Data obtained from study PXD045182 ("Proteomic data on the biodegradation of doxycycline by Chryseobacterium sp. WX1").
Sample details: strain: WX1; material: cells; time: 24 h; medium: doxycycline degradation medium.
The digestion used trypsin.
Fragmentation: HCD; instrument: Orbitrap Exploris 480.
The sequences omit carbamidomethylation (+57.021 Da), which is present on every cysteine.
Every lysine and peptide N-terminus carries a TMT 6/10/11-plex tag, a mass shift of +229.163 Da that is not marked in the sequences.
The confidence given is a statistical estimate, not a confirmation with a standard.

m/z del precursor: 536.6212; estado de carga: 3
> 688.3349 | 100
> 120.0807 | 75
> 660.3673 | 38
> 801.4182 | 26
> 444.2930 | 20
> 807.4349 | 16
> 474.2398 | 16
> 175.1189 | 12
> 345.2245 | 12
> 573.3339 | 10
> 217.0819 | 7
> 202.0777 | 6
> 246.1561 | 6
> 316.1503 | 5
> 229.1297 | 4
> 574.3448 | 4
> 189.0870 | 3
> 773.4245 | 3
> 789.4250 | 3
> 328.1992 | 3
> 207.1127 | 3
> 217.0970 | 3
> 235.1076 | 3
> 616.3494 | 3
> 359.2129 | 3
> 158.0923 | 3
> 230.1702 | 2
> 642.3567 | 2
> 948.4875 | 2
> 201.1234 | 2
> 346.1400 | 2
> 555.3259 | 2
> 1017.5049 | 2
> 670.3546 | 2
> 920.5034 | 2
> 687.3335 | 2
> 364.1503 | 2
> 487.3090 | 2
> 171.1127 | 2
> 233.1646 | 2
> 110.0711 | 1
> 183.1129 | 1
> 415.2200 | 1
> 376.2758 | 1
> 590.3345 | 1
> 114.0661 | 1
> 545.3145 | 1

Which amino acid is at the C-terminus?
Residue: arginine (R).

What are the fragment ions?
y(1) +R (175.1189), y(2) +A (246.1561), y(3) +V (345.2245), y(4) +V (444.2930), y(5) +E (573.3339), y(6) +S (660.3673), y(7) +F (807.4349), b(1) +E (359.2129), b(2) +D (474.2398), b(4) +VD (688.3349), b(5) +L (801.4182), b(6) +F (948.4875), y(1)-NH3 (158.0923), y(2)-NH3 (229.1297), y(3)-NH3 (328.1992), y(5)-H2O (555.3259), y(6)-H2O (642.3567), y(7)-H2O (789.4250), b(7)-H2O (1017.5049), a(3) (545.3145), a(5) (773.4245), internal VA (171.1127), internal SE-CO (189.0870), internal FS-CO (207.1127), internal SE (217.0819), internal FS-H2O (217.0970), internal FS (235.1076), internal SEV (316.1503), internal FSE-H2O (346.1400), internal FSE (364.1503), internal SEVV (415.2200), F immonium (120.0807), whole tag (230.1702)

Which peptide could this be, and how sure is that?
EDVDLFSEVVAR (secure)

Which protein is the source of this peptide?
Phenylacetate-coenzyme A ligase (EG352_17940, A0AAD0YYN2, Chryseobacterium indologenes), residues 103 to 114 (not unique: other genes encoding it, 4).